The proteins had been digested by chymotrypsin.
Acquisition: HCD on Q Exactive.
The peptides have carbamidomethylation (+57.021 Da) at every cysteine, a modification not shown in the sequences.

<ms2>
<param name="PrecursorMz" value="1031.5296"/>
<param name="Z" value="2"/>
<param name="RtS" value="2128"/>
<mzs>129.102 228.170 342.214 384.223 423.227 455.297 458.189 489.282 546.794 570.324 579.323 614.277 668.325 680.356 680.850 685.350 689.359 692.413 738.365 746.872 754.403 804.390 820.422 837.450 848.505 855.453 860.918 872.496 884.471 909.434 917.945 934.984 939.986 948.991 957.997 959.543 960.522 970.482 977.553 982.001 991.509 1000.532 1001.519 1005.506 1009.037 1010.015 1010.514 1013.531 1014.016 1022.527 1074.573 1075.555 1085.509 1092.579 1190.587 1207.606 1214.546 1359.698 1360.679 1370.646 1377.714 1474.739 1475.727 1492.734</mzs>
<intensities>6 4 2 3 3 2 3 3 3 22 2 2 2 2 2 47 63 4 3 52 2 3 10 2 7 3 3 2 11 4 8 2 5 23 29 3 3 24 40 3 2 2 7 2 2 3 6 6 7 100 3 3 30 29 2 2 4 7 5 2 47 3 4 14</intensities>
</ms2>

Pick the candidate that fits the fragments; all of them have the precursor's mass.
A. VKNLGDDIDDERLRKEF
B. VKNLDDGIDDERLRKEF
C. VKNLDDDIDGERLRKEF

B fits best. The counts of b and y ions that match are 23 for A, 29 for B and 24 for C.

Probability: 0.99
Peak labels:
228.170,b2+
342.214,b3+
423.227,y3+
455.297,b4+
458.189,internal-NLDD
546.794,y8++
570.324,b5+
579.323,y4+
668.325,b6-NH3+
680.356,y11-H2O++
680.850,y11-NH3++
685.350,b6+
689.359,y11++
692.413,y5+
738.365,y12-NH3++
746.872,y12++
804.390,y13++
820.422,b14++
837.450,b8-H2O+
848.505,y6+
855.453,b8+
860.918,y14++
884.471,b15++
909.434,y15-NH3++
917.945,y15++
939.986,b16-H2O++
948.991,b16++
959.543,y7-H2O+
960.522,y7-NH3+
970.482,b9+
977.553,y7+
982.001,y16++
1022.527,precursor-H2O++
1074.573,y8-H2O+
1075.555,y8-NH3+
1085.509,b10+
1092.579,y8+
1190.587,y9-NH3+
1207.606,y9+
1214.546,b11+
1359.698,y11-H2O+
1360.679,y11-NH3+
1370.646,b12+
1377.714,y11+
1474.739,y12-H2O+
1475.727,y12-NH3+
1492.734,y12+